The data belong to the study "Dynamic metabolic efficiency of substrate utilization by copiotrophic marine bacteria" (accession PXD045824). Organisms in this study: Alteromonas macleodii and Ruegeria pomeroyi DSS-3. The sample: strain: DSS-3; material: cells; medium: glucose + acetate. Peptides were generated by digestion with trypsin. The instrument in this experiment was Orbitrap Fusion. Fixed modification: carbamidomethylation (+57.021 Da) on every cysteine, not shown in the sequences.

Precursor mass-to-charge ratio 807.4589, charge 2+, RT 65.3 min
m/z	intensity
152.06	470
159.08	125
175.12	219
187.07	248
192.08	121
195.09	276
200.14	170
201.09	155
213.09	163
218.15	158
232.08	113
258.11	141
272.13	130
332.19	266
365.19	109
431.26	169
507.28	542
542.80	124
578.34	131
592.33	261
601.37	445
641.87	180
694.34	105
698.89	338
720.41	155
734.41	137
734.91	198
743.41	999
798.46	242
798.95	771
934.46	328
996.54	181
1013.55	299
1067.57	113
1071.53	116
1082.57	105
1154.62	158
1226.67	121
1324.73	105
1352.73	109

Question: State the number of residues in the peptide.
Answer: 14 residues.

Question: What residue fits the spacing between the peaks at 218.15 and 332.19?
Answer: The step is 114.04; asparagine (N) has residue mass 114.04 and matches it.

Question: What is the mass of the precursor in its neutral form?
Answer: It is 1612.903 Da, since (m/z − 1.00728) × 2 gives that value.

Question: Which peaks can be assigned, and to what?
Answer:
218.15,y2
332.19,y3
431.26,y4
601.37,y6
1013.55,b8
507.28,b8++
542.80,b9++
592.33,b10++
641.87,b11++
698.89,b12++
734.41,b13++
200.14,y2-H2O
996.54,b8-NH3
1067.57,b9-NH3
798.46,parent-H2O++
798.95,parent-NH3++
159.08,int(DA-CO)
187.07,int(DA)

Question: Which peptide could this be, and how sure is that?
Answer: FRRPVLEDAVVNAK (99%)

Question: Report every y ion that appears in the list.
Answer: y2, y3, y4 and y6.

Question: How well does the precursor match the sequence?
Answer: Expected m/z 807.4597; deviation -1.0 ppm.

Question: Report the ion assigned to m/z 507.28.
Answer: The signal at m/z 507.28 is annotated b8++: the first 8 residues (FRRPVLED), charge 2+.

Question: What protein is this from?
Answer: Probable branched-chain-amino-acid aminotransferase (SPO0388, Q5LXH5, Ruegeria pomeroyi), residues 140 to 153.